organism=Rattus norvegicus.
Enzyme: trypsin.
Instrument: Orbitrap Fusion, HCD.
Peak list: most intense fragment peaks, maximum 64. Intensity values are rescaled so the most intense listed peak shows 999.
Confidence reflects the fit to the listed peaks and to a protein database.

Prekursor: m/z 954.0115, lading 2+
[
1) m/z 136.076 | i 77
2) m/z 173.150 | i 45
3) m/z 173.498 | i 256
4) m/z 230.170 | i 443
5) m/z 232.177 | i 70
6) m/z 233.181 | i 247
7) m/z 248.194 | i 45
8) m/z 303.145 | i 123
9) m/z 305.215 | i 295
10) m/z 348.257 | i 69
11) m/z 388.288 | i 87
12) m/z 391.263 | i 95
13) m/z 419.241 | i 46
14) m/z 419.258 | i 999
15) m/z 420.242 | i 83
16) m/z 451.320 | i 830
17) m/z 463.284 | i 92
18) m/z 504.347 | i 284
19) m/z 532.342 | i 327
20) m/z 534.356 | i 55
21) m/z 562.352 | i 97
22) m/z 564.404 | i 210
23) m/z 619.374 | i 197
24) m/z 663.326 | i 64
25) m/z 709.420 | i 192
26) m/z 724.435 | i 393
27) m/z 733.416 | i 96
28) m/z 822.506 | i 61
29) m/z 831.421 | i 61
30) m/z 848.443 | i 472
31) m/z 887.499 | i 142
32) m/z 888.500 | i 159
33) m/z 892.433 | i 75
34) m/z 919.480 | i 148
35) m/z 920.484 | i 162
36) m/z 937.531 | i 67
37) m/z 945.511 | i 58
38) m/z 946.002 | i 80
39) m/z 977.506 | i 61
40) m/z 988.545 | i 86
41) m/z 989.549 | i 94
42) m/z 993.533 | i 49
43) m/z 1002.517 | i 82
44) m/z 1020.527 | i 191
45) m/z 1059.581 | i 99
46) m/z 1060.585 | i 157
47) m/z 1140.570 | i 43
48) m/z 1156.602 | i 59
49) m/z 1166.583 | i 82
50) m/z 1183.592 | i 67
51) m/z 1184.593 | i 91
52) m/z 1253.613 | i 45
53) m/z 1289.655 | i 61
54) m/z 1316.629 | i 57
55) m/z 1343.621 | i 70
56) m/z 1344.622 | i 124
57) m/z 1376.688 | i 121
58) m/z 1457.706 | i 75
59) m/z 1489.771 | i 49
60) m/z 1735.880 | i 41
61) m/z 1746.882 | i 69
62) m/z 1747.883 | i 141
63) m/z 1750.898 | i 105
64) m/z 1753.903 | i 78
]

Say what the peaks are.
136.076 immonium Y, 305.215 cleaved tag, 391.263 a1, 419.258 b1, 451.320 y1, 504.347 a2, 532.342 b2, 564.404 y2, 619.374 b3, 724.435 y3, 733.416 b4, 831.421 b5-NH3, 848.443 b5, 887.499 y4, 888.500 y4 13C, 919.480 b6, 920.484 b6 13C, 988.545 y5, 989.549 y5 13C, 1002.517 b7-H2O, 1020.527 b7, 1059.581 y6, 1156.602 y7-H2O, 1183.592 b8, 1184.593 b8 13C, 1343.621 b9

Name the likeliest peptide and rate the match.
[+304.2071]-NISNDATYC[+57.0215]IK[+304.2071] - confident

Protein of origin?
Endoribonuclease LACTB2 (Lactb2, Q561R9), residues 92 to 102.

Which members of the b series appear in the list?
b1, b2, b3, b4, b5, b6, b7, b8 and b9.